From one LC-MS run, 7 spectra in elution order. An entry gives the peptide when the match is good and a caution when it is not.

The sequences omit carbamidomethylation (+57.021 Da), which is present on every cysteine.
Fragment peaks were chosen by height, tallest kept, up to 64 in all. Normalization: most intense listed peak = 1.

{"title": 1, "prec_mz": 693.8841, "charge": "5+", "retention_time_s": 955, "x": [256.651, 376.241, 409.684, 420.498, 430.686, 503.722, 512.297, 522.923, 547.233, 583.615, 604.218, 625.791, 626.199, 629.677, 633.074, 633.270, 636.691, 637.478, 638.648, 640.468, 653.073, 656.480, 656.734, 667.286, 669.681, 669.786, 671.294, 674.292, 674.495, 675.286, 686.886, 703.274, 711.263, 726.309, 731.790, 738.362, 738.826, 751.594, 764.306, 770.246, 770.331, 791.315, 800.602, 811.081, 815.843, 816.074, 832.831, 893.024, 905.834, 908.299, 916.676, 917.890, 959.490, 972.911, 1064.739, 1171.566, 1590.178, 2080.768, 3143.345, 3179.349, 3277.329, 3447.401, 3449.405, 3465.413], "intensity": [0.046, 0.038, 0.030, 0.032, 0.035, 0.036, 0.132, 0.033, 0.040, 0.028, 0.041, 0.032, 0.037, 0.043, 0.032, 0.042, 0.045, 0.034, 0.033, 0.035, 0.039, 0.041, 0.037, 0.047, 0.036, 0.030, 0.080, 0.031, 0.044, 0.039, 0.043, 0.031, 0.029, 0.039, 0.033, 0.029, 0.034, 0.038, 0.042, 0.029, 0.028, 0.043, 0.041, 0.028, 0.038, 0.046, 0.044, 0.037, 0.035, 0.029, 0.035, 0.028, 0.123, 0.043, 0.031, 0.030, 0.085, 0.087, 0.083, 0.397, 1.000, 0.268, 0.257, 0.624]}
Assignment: STPEDHRNS(ph)STETDQQPHS(ph)PDSSSSVHSIR
Probability correct: 65%
Other candidates: STPEDHRNSS(ph)TETDQQPHS(ph)PDSSSSVHSIR (prob. 10%); ST(ph)PEDHRNSSTETDQQPHS(ph)PDSSSSVHSIR (prob. 5%); anything else (prob. 20%)
The site of the modification is ambiguous.
Fragment ions, taking the likeliest candidate: 3277.33 -> y28, 3465.41 -> prec, 3179.35 -> y28-H3PO4, 512.30 -> y4, 959.49 -> y9, 1590.18 -> y28-H3PO4^2, 256.65 -> y4^2, 674.50 -> prec-H3PO4^5 M+1, 547.23 -> b10-H3PO4^2, 503.72 -> b9-H3PO4^2, 674.29 -> prec-H3PO4^5, 1171.57 -> y11, 669.79 -> y12^2, 711.26 -> b12^2, 770.33 -> b14-H3PO4^2

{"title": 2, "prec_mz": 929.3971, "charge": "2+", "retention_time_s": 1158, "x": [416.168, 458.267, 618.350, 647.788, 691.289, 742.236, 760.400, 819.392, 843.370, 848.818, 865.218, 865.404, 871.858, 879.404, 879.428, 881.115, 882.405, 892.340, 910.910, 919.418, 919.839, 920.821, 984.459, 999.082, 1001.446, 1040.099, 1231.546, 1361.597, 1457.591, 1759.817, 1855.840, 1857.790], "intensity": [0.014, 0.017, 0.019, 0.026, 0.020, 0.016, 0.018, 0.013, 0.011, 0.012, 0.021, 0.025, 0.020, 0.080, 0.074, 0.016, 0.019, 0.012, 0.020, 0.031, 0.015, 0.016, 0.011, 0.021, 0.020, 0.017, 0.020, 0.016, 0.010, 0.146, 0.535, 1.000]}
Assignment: RSLTVS(ph)DDAESSEPER
Probability correct: 30%
Other candidates: RSLTVSDDAES(ph)SEPER (prob. 15%); RSLTVSDDAESS(ph)EPER (prob. 10%); anything else (prob. 45%)
The site of the modification is ambiguous.
Fragment ions, taking the likeliest candidate: 1857.79 -> prec, 458.27 -> b4, 1457.59 -> b13

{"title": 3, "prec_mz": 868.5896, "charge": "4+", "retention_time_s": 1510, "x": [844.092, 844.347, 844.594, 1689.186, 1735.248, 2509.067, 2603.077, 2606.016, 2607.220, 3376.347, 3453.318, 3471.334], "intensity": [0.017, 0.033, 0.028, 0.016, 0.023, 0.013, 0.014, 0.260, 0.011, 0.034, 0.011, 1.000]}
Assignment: REDKEDEEDEEDDDVS(ph)HVDEEDCLGVQR
Probability correct: 60%
Other candidates: anything else (prob. 40%)
Fragment ions: 3471.33 -> prec, 844.35 -> prec-H3PO4^4 M+1, 844.59 -> prec-H3PO4^4 M+2, 844.09 -> prec-H3PO4^4

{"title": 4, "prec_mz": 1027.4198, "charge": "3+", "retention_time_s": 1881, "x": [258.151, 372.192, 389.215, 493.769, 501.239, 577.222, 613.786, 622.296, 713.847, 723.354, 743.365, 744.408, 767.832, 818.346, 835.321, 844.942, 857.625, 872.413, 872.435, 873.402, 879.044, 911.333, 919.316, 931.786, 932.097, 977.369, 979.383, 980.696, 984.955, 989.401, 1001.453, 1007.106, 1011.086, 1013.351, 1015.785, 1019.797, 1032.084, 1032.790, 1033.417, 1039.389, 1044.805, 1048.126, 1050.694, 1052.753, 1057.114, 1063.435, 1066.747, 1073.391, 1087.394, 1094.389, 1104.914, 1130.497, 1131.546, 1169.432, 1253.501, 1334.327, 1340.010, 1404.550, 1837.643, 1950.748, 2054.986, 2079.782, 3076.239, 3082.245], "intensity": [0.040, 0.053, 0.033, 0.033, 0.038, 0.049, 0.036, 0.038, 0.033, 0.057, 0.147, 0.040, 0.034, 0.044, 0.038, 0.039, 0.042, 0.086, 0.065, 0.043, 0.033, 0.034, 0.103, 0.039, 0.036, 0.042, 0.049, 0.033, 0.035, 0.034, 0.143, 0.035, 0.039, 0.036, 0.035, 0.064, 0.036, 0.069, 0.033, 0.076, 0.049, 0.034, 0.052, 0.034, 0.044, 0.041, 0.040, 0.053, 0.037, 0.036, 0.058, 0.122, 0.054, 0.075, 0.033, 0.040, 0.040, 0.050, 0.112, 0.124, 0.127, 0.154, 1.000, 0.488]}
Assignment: SISCEEATCSDTSES(ph)ILEEEPQENQK
Probability correct: 20%
Other candidates: SISCEEATCSDTS(ph)ESILEEEPQENQK (prob. 15%); SISCEEAT(ph)CSDTSESILEEEPQENQK (prob. 15%); SISCEEATCS(ph)DTSESILEEEPQENQK (prob. 10%); anything else (prob. 40%)
The site of the modification is ambiguous.
Fragment ions, taking the likeliest candidate: 2079.78 -> b18, 743.37 -> y6, 1001.45 -> y8, 1950.75 -> b17, 1130.50 -> y9, 1837.64 -> b16, 872.41 -> y7, 372.19 -> y6^2, 577.22 -> b5, 818.35 -> y13-NH3^2, 501.24 -> y8^2, 622.30 -> y10^2, 613.79 -> y10-NH3^2, 389.22 -> y3

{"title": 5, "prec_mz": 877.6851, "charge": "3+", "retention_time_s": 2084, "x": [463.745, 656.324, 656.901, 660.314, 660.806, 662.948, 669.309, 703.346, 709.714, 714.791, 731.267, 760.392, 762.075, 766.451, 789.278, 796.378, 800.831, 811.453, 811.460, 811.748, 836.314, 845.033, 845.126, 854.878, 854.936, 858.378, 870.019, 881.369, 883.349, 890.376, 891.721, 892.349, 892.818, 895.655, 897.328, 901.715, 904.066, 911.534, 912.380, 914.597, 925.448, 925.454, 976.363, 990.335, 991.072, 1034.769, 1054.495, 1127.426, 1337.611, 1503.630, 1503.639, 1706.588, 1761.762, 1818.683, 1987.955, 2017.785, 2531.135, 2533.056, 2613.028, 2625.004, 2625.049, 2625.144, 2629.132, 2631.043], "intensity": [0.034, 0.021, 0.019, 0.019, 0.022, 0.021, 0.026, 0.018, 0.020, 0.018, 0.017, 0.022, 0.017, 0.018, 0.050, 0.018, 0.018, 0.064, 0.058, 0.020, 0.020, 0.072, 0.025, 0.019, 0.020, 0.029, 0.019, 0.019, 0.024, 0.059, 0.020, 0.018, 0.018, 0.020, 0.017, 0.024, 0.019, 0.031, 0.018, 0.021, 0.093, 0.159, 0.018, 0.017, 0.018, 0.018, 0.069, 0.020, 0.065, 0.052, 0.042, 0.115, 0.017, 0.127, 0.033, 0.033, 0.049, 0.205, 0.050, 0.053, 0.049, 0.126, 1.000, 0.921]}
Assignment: LKS(ph)VEDEMDS(ph)PGEEPFYTGQGR
Probability correct: 60%
Other candidates: anything else (prob. 40%)
Fragment ions: 2631.04 -> prec, 925.45 -> y8, 1706.59 -> b14, 1054.50 -> y9, 1337.61 -> y12, 789.28 -> b13^2, 669.31 -> y12^2, 1127.43 -> b9, 881.37 -> b7

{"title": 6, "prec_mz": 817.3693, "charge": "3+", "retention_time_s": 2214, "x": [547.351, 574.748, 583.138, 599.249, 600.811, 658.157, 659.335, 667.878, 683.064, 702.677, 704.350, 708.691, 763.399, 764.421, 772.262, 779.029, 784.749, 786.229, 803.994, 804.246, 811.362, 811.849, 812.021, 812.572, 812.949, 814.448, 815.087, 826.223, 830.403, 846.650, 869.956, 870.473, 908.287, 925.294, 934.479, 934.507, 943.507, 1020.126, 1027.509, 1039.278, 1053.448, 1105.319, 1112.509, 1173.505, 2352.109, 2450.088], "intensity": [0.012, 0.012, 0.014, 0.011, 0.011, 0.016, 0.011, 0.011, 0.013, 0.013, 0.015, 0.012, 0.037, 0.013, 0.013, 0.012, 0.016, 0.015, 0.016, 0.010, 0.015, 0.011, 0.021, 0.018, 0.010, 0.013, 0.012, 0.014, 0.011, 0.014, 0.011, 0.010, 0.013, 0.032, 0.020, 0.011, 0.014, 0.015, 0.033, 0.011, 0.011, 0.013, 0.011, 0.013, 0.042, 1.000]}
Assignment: NDS(ph)GEENVPLDLTREPSDNLR
Probability correct: 90%
PTMs: phosphorylation on S3
Calculated mass: 2449.0758 Da
Order not fixed by the main ion series: N1-S3, G4-E5, P9-R14, E15-R21
Fragment ions: 2450.09 -> prec, 763.40 -> y13^2, 1027.51 -> y18^2, 925.29 -> b8, 934.48 -> y16^2, 811.36 -> prec-H2O^3, 583.14 -> b5, 826.22 -> b7, 830.40 -> y7, 869.96 -> y15^2

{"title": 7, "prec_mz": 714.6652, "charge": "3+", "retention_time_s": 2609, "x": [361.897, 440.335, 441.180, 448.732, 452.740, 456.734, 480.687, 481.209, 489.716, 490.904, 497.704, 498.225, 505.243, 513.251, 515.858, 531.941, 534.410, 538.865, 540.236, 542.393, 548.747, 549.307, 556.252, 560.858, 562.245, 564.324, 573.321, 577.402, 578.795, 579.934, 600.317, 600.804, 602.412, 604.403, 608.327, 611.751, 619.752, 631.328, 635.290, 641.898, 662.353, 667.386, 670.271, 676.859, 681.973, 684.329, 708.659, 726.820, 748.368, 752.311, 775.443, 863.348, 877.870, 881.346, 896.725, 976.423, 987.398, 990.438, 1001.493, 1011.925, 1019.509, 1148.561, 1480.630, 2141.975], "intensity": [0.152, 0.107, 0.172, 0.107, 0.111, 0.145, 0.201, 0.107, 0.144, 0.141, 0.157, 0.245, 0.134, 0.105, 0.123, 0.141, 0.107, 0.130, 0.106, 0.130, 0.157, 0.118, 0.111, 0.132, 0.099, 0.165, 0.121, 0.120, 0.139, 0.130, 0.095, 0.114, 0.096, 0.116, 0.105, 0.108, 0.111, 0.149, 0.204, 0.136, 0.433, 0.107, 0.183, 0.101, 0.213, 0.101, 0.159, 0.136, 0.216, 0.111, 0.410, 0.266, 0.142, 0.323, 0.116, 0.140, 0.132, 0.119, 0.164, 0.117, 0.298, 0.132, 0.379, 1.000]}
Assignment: LNRS(ph)NSELEDEILCLEK
Probability correct: 80%
Other candidates: LNRSNS(ph)ELEDEILCLEK (prob. 15%)
The site of the modification is ambiguous.
Fragment ions, taking the likeliest candidate: 2141.98 -> prec, 662.35 -> y5, 775.44 -> y6, 1480.63 -> b12, 881.35 -> b7, 1019.51 -> y8, 863.35 -> b7-H2O, 748.37 -> b13-H3PO4^2, 635.29 -> b11-H3PO4^2, 441.18 -> b7^2, 1001.49 -> y8-H2O, 708.66 -> prec-H2O^3, 631.33 -> y10^2, 976.42 -> b8-H2O, 1148.56 -> y9, 452.74 -> y7^2, 619.75 -> b10^2, 752.31 -> b6, 448.73 -> b8-H3PO4^2, 513.25 -> b9-H3PO4^2, 562.25 -> b9^2

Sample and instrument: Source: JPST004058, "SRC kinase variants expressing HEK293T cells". Sample species: Homo sapiens. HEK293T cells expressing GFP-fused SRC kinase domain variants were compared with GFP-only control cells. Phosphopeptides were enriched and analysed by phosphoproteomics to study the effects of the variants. The sample: strain: HEK293T; material: cell lysate; extract: TiO2 phosphopeptide enrichment; genotype: GFP only (control). Digest: trypsin.